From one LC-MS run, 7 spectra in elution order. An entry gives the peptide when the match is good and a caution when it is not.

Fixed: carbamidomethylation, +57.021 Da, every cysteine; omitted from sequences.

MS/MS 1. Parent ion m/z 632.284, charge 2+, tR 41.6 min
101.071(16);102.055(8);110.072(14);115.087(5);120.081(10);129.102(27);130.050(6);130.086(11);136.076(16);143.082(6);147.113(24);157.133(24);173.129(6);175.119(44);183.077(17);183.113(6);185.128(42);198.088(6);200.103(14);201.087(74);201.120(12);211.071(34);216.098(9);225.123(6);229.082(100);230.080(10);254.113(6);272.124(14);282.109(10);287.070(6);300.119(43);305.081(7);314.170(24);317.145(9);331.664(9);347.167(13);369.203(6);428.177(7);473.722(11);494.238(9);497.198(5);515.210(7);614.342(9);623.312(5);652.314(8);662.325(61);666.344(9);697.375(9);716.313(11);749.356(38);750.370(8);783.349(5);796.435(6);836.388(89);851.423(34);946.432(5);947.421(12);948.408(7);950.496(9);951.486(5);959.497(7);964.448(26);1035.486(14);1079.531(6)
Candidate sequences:
1) [Acetyl]-DAAQSSPAFGDR (prob. 65%)
Fragment ions: 175.119 is y1; 347.167 is y3; 494.238 is y4; 662.325 is y6; 331.664 is y6++; 749.356 is y7; 836.388 is y8; 964.448 is y9; 1035.486 is y10; 229.082 is b2; 300.119 is b3; 428.177 is b4; 515.210 is b5; 946.432 is y9-H2O; 947.421 is y9-NH3; 473.722 is y9-H2O++; 211.071 is b2-H2O; 282.109 is b3-H2O; 497.198 is b5-H2O; 130.050 is a1; 201.087 is a2; 272.124 is a3; 115.087 is internal AA-CO; 143.082 is internal AA; 198.088 is internal QS-H2O; 200.103 is internal AQ; 216.098 is internal QS; 101.071 is imm(Q); 120.081 is imm(F)

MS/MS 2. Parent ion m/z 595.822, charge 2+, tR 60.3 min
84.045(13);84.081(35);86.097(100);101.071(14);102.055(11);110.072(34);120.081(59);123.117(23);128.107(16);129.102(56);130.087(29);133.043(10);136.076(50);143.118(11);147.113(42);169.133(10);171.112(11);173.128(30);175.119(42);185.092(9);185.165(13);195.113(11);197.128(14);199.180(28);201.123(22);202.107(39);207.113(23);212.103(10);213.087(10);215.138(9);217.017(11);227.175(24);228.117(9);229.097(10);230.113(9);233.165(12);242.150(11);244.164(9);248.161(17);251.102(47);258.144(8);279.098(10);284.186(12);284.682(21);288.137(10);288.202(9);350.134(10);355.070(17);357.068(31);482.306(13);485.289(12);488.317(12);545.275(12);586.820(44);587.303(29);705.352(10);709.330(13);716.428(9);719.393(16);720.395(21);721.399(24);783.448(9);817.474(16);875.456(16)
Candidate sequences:
1) [Acetyl]-LRGLPFGCTK (prob. 35%)
Fragment ions: 147.113 is y1; 248.161 is y2; 709.330 is y6; 482.306 is b4; 783.448 is b7; 129.102 is y1-H2O; 130.087 is y1-NH3; 128.107 is a1; 586.820 is parent-H2O++; 587.303 is parent-NH3++; 84.081 is imm(K-NH3); 86.097 is imm(L/I); 120.081 is imm(F); 133.043 is imm(C(cam))

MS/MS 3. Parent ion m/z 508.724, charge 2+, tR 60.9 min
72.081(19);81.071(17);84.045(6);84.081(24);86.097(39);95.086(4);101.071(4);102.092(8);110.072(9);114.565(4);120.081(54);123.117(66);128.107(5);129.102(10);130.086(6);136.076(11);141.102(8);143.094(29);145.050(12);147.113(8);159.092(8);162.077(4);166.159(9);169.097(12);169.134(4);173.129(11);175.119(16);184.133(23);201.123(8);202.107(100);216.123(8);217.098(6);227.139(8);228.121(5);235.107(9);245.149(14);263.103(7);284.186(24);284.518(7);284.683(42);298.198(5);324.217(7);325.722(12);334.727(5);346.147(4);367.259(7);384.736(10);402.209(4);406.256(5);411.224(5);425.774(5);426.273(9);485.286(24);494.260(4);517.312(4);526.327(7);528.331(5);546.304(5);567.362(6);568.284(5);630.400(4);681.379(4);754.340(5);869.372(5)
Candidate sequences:
1) FDMEEFAK (prob. 60%)
Fragment ions: 147.113 is y1; 494.260 is y4; 754.340 is y6; 869.372 is y7; 263.103 is b2; 129.102 is y1-H2O; 130.086 is y1-NH3; 201.123 is y2-NH3; 235.107 is a2; 84.045 is imm(E-H2O); 84.081 is imm(K-NH3); 120.081 is imm(F)

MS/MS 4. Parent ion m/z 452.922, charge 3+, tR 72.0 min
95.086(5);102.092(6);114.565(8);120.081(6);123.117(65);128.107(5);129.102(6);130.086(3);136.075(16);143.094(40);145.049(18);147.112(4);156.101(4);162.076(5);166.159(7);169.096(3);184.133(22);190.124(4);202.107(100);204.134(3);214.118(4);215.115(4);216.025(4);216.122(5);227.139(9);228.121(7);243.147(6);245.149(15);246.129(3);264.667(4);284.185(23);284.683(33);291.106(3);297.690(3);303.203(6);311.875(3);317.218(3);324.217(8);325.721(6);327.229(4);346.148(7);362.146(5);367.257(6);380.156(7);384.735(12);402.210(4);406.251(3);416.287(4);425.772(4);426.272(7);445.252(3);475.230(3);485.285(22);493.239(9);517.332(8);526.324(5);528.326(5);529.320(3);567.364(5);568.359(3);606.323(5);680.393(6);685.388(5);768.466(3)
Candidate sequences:
1) [Acetyl]-EHALLAYTLGVK (prob. 35%)
Fragment ions: 147.112 is y1; 303.203 is y3; 416.287 is y4; 517.332 is y5; 680.393 is y6; 380.156 is b3; 493.239 is b4; 606.323 is b5; 129.102 is y1-H2O; 130.086 is y1-NH3; 291.106 is b2-H2O; 362.146 is b3-H2O; 475.230 is b4-H2O; 136.075 is imm(Y)

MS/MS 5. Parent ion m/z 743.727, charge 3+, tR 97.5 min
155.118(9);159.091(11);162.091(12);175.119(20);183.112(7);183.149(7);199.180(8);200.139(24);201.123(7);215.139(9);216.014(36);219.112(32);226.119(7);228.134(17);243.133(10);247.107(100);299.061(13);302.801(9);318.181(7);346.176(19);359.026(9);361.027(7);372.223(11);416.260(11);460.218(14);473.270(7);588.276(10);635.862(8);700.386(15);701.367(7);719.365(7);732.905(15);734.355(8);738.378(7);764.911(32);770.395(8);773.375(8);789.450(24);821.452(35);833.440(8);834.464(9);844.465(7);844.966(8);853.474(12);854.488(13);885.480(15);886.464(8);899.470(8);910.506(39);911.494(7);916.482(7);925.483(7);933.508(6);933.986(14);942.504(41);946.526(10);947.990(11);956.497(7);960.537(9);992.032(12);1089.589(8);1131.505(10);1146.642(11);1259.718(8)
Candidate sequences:
1) [Delta:H(2)C(2)]-YGVNQLEEM[Oxidation]LRPLVEAGLR (prob. 80%)
2) [Delta:H(2)C(2)]-YGVNQLEEMLRP[Oxidation]LVEAGLR (prob. 10%)
Fragment ions (top candidate): 175.119 is y1; 416.260 is y4; 635.862 is y11++; 700.386 is y12++; 764.911 is y13++; 821.452 is y14++; 885.480 is y15++; 942.504 is y16++; 992.032 is y17++; 247.107 is b2; 346.176 is b3; 460.218 is b4; 588.276 is b5; 701.367 is b6; 789.450 is y14-CH4SO++; 910.506 is y16-CH4SO++; 162.091 is a1; 219.112 is a2; 318.181 is a3; 215.139 is internal LE-CO; 243.133 is internal LE

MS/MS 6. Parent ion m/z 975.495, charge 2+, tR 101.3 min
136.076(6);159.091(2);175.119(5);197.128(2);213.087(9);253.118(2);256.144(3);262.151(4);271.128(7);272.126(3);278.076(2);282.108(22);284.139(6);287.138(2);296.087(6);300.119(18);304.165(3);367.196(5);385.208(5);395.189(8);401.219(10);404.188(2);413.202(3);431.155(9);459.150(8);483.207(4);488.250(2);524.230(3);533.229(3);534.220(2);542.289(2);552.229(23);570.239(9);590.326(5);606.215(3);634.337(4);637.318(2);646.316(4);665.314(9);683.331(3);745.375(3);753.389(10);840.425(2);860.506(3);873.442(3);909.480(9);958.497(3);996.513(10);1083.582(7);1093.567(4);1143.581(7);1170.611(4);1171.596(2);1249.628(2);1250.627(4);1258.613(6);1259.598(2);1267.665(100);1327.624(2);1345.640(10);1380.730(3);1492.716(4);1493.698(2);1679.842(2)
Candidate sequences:
1) [Acetyl]-LDPDSIPSPIQVIENDR (prob. 85%)
Fragment ions: 175.119 is y1; 404.188 is y3; 533.229 is y4; 646.316 is y5; 745.375 is y6; 873.442 is y7; 1083.582 is y9; 542.289 is y9++; 1170.611 is y10; 1267.665 is y11; 634.337 is y11++; 1380.730 is y12; 1679.842 is y15; 840.425 is y15++; 271.128 is b2; 483.207 is b4; 570.239 is b5; 683.331 is b6; 1250.627 is y11-NH3; 253.118 is b2-H2O; 552.229 is b5-H2O; 665.314 is b6-H2O; 213.087 is internal DP; 282.108 is internal PDS-H2O; 300.119 is internal PDS; 385.208 is internal SIPS; 413.202 is internal PDSI

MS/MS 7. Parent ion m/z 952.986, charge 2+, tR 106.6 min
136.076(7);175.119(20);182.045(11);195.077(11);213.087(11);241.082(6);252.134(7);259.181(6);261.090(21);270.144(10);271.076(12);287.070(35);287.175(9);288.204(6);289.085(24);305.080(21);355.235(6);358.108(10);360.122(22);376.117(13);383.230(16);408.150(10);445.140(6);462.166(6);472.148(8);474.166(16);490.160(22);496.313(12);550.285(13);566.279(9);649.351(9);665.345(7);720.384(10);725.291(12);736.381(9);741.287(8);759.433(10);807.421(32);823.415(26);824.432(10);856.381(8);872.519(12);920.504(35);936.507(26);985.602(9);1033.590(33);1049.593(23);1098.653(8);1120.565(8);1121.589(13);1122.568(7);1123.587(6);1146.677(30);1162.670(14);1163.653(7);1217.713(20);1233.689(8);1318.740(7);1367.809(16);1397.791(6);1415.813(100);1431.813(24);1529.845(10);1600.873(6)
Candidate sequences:
1) [Acetyl]-DM[Oxidation]ANPTALLLSAVMMLR (prob. 85%)
Fragment ions: 175.119 is y1; 288.204 is y2; 550.285 is y4; 649.351 is y5; 720.384 is y6; 807.421 is y7; 920.504 is y8; 1033.590 is y9; 1146.677 is y10; 1217.713 is y11; 1415.813 is y13; 1529.845 is y14; 305.080 is b2; 376.117 is b3; 490.160 is b4; 1397.791 is y13-H2O; 241.082 is b2-CH4SO; 287.070 is b2-H2O; 358.108 is b3-H2O; 472.148 is b4-H2O; 741.287 is b7-H2O; 1121.589 is b11-CH4SO; 462.166 is a4; 252.134 is internal PTA-H2O; 270.144 is internal PTA; 383.230 is internal PTAL; 496.313 is internal PTALL

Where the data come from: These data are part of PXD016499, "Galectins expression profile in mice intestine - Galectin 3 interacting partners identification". Taxon: Mus musculus. Sample details: strain: C57BL/6; material: jejunum enterocytes. Enzymatic digestion was performed using trypsin. The data were collected using HCD fragmentation.